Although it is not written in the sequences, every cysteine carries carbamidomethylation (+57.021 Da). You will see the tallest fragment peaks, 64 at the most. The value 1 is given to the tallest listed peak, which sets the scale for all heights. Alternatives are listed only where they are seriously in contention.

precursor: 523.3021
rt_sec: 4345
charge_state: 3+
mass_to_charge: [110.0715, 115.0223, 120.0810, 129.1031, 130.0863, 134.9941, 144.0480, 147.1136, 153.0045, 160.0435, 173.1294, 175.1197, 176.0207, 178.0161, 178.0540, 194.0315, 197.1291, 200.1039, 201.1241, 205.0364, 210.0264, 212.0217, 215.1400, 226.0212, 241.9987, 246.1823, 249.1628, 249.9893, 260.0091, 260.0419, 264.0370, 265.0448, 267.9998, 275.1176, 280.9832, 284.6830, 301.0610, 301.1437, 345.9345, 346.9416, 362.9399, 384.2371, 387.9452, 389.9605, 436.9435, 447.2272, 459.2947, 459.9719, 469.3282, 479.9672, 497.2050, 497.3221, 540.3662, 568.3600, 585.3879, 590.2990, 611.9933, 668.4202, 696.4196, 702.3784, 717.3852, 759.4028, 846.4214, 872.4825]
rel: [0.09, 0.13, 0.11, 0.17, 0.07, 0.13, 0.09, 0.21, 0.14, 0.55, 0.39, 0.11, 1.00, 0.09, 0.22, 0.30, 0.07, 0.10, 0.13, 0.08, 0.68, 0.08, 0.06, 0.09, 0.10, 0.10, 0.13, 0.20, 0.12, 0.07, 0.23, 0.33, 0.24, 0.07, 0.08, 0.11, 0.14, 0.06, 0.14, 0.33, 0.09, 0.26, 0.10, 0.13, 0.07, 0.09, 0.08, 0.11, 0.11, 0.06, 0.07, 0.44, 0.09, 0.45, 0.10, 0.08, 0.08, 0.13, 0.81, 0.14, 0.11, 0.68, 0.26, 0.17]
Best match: RQVIAQIGNENVVK - near certain, 99%
Modifications: none | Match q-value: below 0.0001 | Order not fixed by the main ion series: R1-V3, N9-E10
Ions assigned: 129.1031: y1-H2O, 130.0863: y1-NH3, 147.1136: y1, 173.1294: y3^2+, 246.1823: y2, 249.1628: b4^2+, 284.6830: b5^2+, 384.2371: b3, 459.2947: y4, 469.3282: a4, 497.3221: b4, 540.3662: a5, 568.3600: b5, 668.4202: a6, 696.4196: b6, 702.3784: y6, 759.4028: y7, 872.4825: y8

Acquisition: For digestion, trypsin was used. The experiment used Q Exactive as its mass spectrometer.